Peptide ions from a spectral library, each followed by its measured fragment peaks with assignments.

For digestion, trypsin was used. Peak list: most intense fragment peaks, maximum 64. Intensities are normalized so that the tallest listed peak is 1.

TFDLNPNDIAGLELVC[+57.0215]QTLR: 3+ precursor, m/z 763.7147
86.10[1.000]
87.06[0.211]
120.09[0.223]
136.08[0.280]
175.13[0.268]
176.12[0.179]
178.08[0.183]
201.13[0.491]
212.11[0.357]
213.10[0.313]
215.15[0.674]
221.14[0.812] <a2>
243.14[0.179]
249.13[0.268] <b2>
263.11[0.235]
288.21[0.272] <y2>
289.09[0.191]
300.17[0.248]
310.11[0.179]
327.14[0.719]
343.16[0.179] <int(DLN)>
364.16[0.679] <b3>
364.17[0.374]
372.15[0.179]
389.25[0.314] <y3>
395.19[0.179]
412.22[0.223]
426.20[0.191]
441.17[0.228] <int(NPND)>
459.23[0.268] <b4-H2O>
477.25[0.179] <b4>
500.29[0.180] <y4-NH3>
511.25[0.236] <int(PNDIA)>
546.23[0.181]
574.24[0.223] <b5-NH3>
614.34[0.146]
632.35[0.147]
642.28[0.236]
659.33[0.268] <y5-H2O>
660.30[0.223] <y5-NH3>
677.32[0.411]
677.34[0.817] <y5>
677.38[0.357]
729.40[0.146]
776.39[0.634] <y6>
776.45[0.147]
798.36[0.146]
845.49[0.134]
889.46[0.273]
889.51[0.451] <y7>
917.37[0.179] <b8>
931.48[0.134]
987.47[0.134]
1018.54[0.455] <y8>
1018.59[0.357]
1188.59[0.284]
1188.64[0.589] <y10>
1259.66[0.496] <y11>
1487.78[0.134] <y13>
ID confidence: 0.99